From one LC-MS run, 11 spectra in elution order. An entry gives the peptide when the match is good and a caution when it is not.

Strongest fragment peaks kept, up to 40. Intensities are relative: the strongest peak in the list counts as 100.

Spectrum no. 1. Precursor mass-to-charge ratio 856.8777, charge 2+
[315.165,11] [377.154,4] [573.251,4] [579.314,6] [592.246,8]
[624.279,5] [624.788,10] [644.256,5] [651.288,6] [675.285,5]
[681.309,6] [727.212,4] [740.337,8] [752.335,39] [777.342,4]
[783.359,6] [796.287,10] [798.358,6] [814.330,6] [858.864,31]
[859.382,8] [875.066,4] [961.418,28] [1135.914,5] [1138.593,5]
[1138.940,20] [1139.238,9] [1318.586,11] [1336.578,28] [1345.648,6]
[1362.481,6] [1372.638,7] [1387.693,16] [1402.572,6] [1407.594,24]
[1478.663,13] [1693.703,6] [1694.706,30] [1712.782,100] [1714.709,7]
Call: ACQGKYTPSGQSGAAASE
Confidence: 0.90
Mass error: -3.7 ppm
Intensity explained: 28%
Backbone bonds with an ion: 7 of 17
Observed mass: 1711.741 Da
Residues the ladder does not order: A1-Y6, P8-S9, G10-Q11, S12-A14
Annotated peaks:
y(7) 592.246
b(13)-H2O++ 624.279
b(6) 651.288
b(7) 752.335
y(9) 777.342
b(17)++ 783.359
y(11) 961.418
b(14)-H2O 1318.586
b(14) 1336.578
b(16) 1478.663

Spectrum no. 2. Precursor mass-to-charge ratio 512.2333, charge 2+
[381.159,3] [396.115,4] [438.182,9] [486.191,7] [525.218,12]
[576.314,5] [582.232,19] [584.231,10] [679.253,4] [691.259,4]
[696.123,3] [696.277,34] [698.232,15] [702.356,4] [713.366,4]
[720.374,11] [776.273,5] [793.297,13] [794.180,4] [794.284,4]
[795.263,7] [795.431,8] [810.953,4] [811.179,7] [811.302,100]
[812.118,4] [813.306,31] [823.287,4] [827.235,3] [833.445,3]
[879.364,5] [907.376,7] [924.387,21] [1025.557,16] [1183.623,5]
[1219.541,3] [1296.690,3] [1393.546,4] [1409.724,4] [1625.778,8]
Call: VIDNGSGMCK
Confidence: 0.99
Mass error: -0.4 ppm
Intensity explained: 52%
Backbone bonds with an ion: 7 of 9
Observed mass: 1022.452 Da
Residues the ladder does not order: M8-K10
Annotated peaks:
y(3) 381.159
y(4) 438.182
y(5) 525.218
y(6) 582.232
y(7)-NH3 679.253
y(7) 696.277
y(8)-H2O 793.297
y(8)-NH3 794.284
y(8) 811.302
y(9) 924.387

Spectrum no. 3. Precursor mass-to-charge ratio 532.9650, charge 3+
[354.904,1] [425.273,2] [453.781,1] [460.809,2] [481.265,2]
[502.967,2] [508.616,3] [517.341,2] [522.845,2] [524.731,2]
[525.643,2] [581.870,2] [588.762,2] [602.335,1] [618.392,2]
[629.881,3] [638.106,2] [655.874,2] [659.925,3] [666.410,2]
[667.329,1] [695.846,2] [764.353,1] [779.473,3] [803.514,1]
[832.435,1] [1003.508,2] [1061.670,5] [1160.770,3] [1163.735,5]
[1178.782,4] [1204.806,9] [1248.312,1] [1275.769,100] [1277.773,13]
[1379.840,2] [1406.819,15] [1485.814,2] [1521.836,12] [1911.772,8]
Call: (ac)-AVKRPVRVLVDMDG
Confidence: 0.90
Mass error: -5.4 ppm
Intensity explained: 63%
Backbone bonds with an ion: 7 of 13
Observed mass: 1595.873 Da
Residues the ladder does not order: A1-P5, V6-R7, V8-L9
Annotated peaks:
b(7)++ 425.273
b(9)-NH3++ 522.845
b(11)-NH3++ 629.881
y(9) 1003.508
b(9) 1061.670
b(10) 1160.770
b(11) 1275.769
b(12) 1406.819
b(13) 1521.836

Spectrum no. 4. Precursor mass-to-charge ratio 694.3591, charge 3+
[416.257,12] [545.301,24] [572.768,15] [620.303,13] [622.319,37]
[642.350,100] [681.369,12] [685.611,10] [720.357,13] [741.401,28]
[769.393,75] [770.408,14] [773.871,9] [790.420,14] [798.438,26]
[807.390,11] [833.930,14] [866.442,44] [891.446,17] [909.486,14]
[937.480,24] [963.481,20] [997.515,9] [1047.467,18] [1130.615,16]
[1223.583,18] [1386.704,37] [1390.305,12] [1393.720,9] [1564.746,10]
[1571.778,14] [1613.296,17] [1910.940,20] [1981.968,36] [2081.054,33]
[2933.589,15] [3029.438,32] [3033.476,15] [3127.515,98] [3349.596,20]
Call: VAEDAVSRPKDDGVPEVRAA
Confidence: 0.90
Mass error: +0.3 ppm
Intensity explained: 27%
Backbone bonds with an ion: 8 of 19
Observed mass: 2080.055 Da
Residues the ladder does not order: A5-D12, G13-V14, V17-A20
Annotated peaks:
y(4) 416.257
y(5) 545.301
y(6) 642.350
b(14)++ 720.357
y(8) 798.438
y(16)++ 833.930
y(17)++ 891.446
y(18) 1910.940
y(19) 1981.968

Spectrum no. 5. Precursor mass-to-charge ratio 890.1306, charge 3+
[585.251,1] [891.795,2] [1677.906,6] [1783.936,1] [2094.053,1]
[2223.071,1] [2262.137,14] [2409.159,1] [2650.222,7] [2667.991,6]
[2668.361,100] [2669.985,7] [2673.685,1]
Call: (pyro)-QPVVPAEATDPVEQRAQEAPRRQL
Confidence: 0.60
Observed mass: 2667.370 Da
Annotated peaks:
y(14) 1677.906
y(18) 2094.053
y(20) 2262.137

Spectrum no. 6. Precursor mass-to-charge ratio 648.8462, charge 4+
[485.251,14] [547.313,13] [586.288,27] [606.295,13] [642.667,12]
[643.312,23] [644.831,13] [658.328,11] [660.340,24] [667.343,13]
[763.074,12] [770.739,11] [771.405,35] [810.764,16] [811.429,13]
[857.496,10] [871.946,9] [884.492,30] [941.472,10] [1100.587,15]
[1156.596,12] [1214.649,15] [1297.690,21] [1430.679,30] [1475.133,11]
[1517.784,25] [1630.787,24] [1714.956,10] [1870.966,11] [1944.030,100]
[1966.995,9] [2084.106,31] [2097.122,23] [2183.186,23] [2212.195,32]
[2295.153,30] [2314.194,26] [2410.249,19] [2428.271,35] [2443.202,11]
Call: NIRSDGKISEQSDAKLKEIVTNF
Confidence: 0.99
Mass error: +0.1 ppm
Intensity explained: 34%
Backbone bonds with an ion: 12 of 22
Observed mass: 2591.356 Da
Residues the ladder does not order: N1-D5, Q11-S12, A14-L16, I19-V20, T21-F23
Annotated peaks:
b(5) 586.288
b(11)-NH3++ 606.295
b(6) 643.312
b(12)++ 658.328
b(18)+++ 667.343
b(7) 771.405
y(14)++ 811.429
b(16)++ 871.946
b(8) 884.492
b(10) 1100.587
b(13) 1430.679
b(17) 1870.966
b(20) 2212.195
b(22)-NH3 2410.249

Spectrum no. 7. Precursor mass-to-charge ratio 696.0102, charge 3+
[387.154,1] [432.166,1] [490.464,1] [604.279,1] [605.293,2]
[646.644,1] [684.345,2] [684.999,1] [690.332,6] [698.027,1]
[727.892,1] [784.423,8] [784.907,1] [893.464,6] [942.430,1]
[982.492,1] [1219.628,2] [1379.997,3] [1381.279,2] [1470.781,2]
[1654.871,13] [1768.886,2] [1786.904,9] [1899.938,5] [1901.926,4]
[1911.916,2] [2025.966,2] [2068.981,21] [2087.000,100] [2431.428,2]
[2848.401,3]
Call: WNMSPVGRVTPKEWRDQ
Confidence: 0.90
Mass error: -6.1 ppm
Intensity explained: 21%
Backbone bonds with an ion: 6 of 16
Observed mass: 2085.009 Da
Residues the ladder does not order: V6-E13, W14-Q17
Annotated peaks:
b(3) 432.166
y(4) 604.279
prec-NH3+++ 690.332
y(13)++ 784.423
y(15)++ 893.464
y(12) 1470.781
y(14) 1654.871
y(15)-NH3 1768.886
y(16) 1899.938

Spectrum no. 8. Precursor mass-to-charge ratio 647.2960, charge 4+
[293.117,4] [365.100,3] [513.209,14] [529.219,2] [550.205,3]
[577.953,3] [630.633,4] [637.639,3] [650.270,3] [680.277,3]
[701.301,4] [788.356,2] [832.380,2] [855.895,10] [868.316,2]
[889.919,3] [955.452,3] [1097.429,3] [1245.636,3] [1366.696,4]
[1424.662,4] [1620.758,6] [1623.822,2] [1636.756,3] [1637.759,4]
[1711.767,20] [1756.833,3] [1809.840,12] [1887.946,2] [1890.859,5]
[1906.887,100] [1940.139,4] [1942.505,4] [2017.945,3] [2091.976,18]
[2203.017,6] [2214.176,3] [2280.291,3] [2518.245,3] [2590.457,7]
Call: VCYEGQPVGEFIRCLQNHPEHM
Confidence: 0.90
Mass error: -2.5 ppm
Intensity explained: 60%
Backbone bonds with an ion: 6 of 21
Observed mass: 2585.155 Da
Residues the ladder does not order: V1-E4, G5-Q6, G9-N17, P19-M22
Annotated peaks:
y(4) 513.209
y(5) 650.270
b(6) 680.277
y(14)++ 855.895
y(13)-NH3 1636.756
y(13)-NH3 13C 1637.759
y(15) 1809.840
y(16) 1906.887
y(17)-NH3 2017.945
y(18) 2091.976
y(19)-H2O 2203.017

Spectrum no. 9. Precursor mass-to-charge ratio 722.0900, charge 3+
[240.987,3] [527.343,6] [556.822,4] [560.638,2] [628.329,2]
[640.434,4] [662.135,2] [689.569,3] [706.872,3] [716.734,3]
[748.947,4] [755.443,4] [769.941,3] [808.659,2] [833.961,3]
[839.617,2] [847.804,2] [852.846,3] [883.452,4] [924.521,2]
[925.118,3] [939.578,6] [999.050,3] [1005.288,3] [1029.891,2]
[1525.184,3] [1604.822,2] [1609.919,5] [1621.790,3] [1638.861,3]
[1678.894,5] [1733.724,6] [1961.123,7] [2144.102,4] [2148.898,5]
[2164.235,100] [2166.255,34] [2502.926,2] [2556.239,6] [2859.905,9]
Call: GLDIVKELKDNGELLPILKG
Confidence: 0.90
Mass error: -1.5 ppm
Intensity explained: 47%
Backbone bonds with an ion: 6 of 19
Observed mass: 2163.248 Da
Residues the ladder does not order: G1-K6, E7-N11, G12-L14, P16-I17, K19-G20
Annotated peaks:
y(5) 527.343
y(6) 640.434
y(14)++ 769.941
b(17)++ 924.521
y(9) 939.578
b(18) 1961.123
prec 2164.235

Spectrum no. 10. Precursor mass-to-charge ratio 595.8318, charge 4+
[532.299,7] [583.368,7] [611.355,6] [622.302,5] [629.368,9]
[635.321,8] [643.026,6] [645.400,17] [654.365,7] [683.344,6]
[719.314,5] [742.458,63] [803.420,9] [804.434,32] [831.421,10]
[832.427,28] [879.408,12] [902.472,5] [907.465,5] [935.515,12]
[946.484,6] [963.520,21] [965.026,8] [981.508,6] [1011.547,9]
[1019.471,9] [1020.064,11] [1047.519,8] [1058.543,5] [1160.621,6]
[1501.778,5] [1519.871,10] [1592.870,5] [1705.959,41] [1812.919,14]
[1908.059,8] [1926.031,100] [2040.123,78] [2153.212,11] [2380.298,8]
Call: PMILGYWNVRGLTHPIRMLL
Confidence: 0.90
Mass error: -3.8 ppm
Intensity explained: 47%
Backbone bonds with an ion: 7 of 19
Observed mass: 2379.298 Da
Residues the ladder does not order: P1-I3, G5-Y6, N8-T13, I16-L20
Annotated peaks:
b(11)-H2O++ 635.321
y(5) 645.400
y(6) 742.458
y(16)++ 963.520
y(17)-NH3++ 1011.547
y(17)++ 1020.064
b(13) 1501.778
y(13) 1519.871
y(14) 1705.959
y(16) 1926.031
prec 2380.298

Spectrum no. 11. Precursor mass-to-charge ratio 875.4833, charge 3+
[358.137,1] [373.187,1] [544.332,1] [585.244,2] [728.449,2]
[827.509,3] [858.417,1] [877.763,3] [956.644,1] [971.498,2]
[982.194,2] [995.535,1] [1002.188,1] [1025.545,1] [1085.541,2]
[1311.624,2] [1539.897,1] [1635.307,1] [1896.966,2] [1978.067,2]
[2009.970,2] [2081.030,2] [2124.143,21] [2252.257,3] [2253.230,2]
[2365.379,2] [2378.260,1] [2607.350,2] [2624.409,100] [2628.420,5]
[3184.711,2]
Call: MQLKPMEINPEMLNKVLAKLGVAG
Confidence: 0.90
Mass error: +0.7 ppm
Intensity explained: 79%
Backbone bonds with an ion: 8 of 23
Observed mass: 2623.428 Da
Residues the ladder does not order: M1-L3, P5-E7, P10-E11, M12-V16, L17-A18, K19-G24
Annotated peaks:
b(3) 373.187
y(6) 544.332
y(8) 728.449
b(7) 858.417
b(8) 971.498
b(9) 1085.541
b(11) 1311.624
y(15) 1539.897
b(16) 1896.966
y(20) 2124.143
y(21) 2252.257
prec 2624.409

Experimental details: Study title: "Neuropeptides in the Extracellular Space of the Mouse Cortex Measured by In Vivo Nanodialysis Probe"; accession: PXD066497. Organism(s): Mus musculus. Protease digestion: not performed. The spectra were recorded on timsTOF Pro.